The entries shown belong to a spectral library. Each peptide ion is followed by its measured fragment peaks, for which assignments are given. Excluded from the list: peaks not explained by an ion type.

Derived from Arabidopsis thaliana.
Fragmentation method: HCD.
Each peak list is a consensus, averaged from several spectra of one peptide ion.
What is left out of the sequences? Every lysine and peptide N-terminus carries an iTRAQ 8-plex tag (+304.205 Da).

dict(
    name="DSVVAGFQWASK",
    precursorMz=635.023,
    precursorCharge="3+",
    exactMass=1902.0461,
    mz=[101.071, 159.091, 276.134, 305.208, 420.235, 451.313, 479.273, 489.256, 507.267, 538.346, 578.341, 588.326, 606.335, 609.383, 705.405, 776.443, 833.460],
    rel_int=[12, 100, 11, 7, 46, 25, 7, 14, 47, 32, 26, 22, 73, 21, 44, 20, 31],
    assignment=["Q immonium", "W immonium", "FQ internal", "tag ion", "b1", "y1", "a2", "b2-H2O", "b2", "y2", "a3", "b3-H2O", "b3", "y3", "b4", "b5", "b6"]
)
Assignment confidence: 99%

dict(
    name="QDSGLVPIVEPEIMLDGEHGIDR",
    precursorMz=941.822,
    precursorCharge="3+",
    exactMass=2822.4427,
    mz=[110.070, 175.118, 183.149, 199.106, 211.143, 227.101, 310.213, 433.264, 460.247, 548.292, 597.309, 674.343, 692.345, 777.435, 778.426, 783.370, 805.429, 898.400, 904.498, 1011.481],
    rel_int=[9, 24, 35, 12, 28, 30, 9, 18, 10, 27, 16, 11, 64, 38, 9, 45, 100, 14, 83, 11],
    assignment=["H immonium", "y1", "PI-CO internal", "EP-CO internal", "PI internal", "EP internal", "LVP internal", "b1", "y4", "b2", "y5", "b4-H2O", "b4", "a5", "a5 isotope", "y7", "b5", "y8", "b6", "y9"]
)
Assignment confidence: 99%